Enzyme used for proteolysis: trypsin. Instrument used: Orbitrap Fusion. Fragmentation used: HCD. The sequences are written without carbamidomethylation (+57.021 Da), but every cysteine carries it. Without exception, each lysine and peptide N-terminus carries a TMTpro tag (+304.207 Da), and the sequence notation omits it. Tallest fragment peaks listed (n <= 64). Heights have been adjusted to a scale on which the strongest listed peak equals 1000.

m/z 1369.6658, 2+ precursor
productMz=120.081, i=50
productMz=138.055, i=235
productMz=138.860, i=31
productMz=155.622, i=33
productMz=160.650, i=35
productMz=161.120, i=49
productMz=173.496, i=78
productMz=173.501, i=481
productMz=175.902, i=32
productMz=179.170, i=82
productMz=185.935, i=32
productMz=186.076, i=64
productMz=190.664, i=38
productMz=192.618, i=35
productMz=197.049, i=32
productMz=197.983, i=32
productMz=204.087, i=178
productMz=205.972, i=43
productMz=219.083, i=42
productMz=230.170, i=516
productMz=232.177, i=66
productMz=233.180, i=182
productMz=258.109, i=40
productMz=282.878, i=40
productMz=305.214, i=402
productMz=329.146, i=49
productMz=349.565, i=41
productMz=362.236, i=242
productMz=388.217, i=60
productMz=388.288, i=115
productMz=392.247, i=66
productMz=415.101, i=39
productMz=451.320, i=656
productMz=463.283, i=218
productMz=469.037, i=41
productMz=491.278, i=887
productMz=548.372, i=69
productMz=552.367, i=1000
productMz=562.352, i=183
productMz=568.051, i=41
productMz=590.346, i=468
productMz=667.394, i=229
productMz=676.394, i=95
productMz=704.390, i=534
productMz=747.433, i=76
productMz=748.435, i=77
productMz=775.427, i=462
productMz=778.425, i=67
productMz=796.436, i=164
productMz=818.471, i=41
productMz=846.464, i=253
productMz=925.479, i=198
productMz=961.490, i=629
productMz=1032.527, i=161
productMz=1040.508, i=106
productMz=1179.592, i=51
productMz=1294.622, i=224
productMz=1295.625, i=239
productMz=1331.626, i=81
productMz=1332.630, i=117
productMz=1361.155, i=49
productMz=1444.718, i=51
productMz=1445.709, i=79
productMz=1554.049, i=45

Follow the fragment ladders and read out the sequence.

The uncharged mass of the precursor at m/z 1369.6658 (2+) is 2737.317 Da.

Reading from the C-terminal end, the y series starts at water plus a proton (19.018):
y1 451.320: +432.302 = K(+304.21)
y2 552.367: +101.047 = T
y3 667.394: +115.027 = D
y4 796.436: +129.042 = E
y5 925.479: +129.043 = E
y6 1040.508: +115.029 = D
y(n) 1331.626: +291.118 = a gap consistent with Q + Y
y(n) 1444.718: +113.092 = L/I
Gap between the last y ion and the whole peptide (MH+): 1293.61 = an unread stretch

b ladder from the N-terminus, baseline proton = 1.007:
b1 362.236: +361.229 = G with the terminal +304.21
b2 491.278: +129.042 = E
b3 590.346: +99.068 = V
b4 704.390: +114.044 = N
b5 775.427: +71.037 = A
b6 846.464: +71.037 = A
b7 961.490: +115.026 = D
b8 1032.527: +71.037 = A
b9 1179.592: +147.065 = F
b10 1294.622: +115.030 = D

These singly charged ions give only part of the sequence: GEVNAADAFDL[291.118]DEEDTK. Any L could be I.

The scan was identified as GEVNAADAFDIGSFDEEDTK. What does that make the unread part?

291.118 Da is GSF, whose residues add up to 291.122.
The whole peptide comes to 2737.322 Da, against 2737.317 measured.

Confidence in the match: 99%
Fragment ions:
- 451.320: y1
- 552.367: y2
- 667.394: y3
- 796.436: y4
- 925.479: y5
- 1040.508: y6
- 1331.626: y9
- 1444.718: y10
- 362.236: b1
- 491.278: b2
- 590.346: b3
- 704.390: b4
- 775.427: b5
- 846.464: b6
- 961.490: b7
- 1032.527: b8
- 1179.592: b9
- 1294.622: b10
- 778.425: y4-H2O
- 463.283: a2
- 562.352: a3
- 676.394: a4
- 747.433: a5
- 818.471: a6
- 1361.155: prec-NH3^2+
- 258.109: int(AAD)
- 329.146: int(AADA)
- 120.081: F immonium
- 305.214: tag ion
- 1295.625: b10 M+1
- 1332.630: y9 M+1
- 1445.709: y10 M+1